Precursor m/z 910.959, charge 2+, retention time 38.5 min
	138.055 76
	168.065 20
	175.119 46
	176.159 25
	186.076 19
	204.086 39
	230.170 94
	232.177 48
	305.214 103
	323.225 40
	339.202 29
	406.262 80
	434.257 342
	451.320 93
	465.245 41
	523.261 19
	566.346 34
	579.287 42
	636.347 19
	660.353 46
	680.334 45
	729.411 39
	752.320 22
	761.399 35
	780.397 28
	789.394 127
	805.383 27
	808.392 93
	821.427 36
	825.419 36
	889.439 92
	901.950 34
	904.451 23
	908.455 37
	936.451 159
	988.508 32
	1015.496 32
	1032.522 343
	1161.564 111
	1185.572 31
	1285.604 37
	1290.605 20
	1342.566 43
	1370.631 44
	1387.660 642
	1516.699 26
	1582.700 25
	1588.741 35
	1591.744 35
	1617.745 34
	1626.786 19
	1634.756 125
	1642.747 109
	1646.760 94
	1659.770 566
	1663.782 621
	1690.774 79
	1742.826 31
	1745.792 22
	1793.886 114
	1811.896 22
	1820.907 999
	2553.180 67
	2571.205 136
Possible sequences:
- (+304.21)-EPEEPNGQIQGYR 99%
Chemical formula: C72[13C]7H122N20[15N]2O27 | Share of listed intensity explained: 47% | Backbone bonds with an ion: 8 of 12 | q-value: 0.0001 | Protein: protein-tyrosine-phosphatase (Ptprd, A0ABK0LD14) | Residues: 443-455 | Observed mass: 1819.903 Da
Labelled peaks: y1 (175.119), whole tag (305.214), a1 (406.262), b1 (434.257), y4 (523.261), y5 (636.347), b3 (660.353), a4 (761.399), b4 (789.394), y7 (821.427), precursor-H2O 2+ (901.950), y9-NH3 (1015.496), y9 (1032.522), y10 (1161.564), b8 (1185.572), y11 (1290.605), y12-NH3 (1370.631), y12 (1387.660), precursor (1820.907)

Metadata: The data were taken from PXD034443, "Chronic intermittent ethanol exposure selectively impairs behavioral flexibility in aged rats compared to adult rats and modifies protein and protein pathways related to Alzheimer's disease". This sample is of Rattus norvegicus origin. Recorded for this sample: material: hippocampus; time: aged (70 weeks old at start); tmt mix: ethanol gavage and water gavage rats; fraction: 3. Enzymatic digestion was performed using trypsin. The measurements were made on Q Exactive HF.